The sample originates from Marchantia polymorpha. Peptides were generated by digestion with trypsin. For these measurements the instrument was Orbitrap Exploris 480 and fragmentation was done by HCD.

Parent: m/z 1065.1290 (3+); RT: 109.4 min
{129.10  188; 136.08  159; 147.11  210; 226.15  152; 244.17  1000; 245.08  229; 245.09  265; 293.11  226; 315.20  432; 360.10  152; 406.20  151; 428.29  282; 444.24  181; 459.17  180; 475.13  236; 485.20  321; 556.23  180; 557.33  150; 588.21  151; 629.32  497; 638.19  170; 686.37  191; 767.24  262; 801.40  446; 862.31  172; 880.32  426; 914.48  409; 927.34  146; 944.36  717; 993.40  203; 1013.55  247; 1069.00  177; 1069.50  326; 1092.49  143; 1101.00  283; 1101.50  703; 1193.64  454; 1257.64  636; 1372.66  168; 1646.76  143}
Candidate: LDDDEYELPGSNEAGSEDPM[Oxidation]VIDELEAPK
P(correct): 0.99
Formula: C134H205N31O57S | Monoisotopic mass: 3192.3816 Da | Bond coverage: 15 of 28 | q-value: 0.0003 | Precursor neutral mass: 3192.365 Da
Explained peaks: 244.17: y2, 1101.50: y21 2+ 13C, 1257.64: y11, 629.32: y11 2+, 1193.64: y11-CH4SO, 801.40: y7, 315.20: y3, 880.32: b7, 914.48: y8, 1069.50: y21-CH4SO 2+ 13C, 485.20: int. PGSNE, 1101.00: y21 2+, 245.09: int. PM[Oxidation], 1013.55: y9, 475.13: int. DDDE, 245.08: int. DE, 293.11: int. EY, 147.11: y1, 993.40: b8, 686.37: y6, 129.10: y1-H2O, 444.24: y4, 556.23: int. PGSNEA, 459.17: b4, 1069.00: y21-CH4SO 2+, 862.31: b7-H2O, 1372.66: y12, 136.08: Imm-Y, 360.10: int. DDE, 226.15: y2-H2O, 588.21: b5, 406.20: int. YEL, 557.33: y5, 1092.49: y21-NH3 2+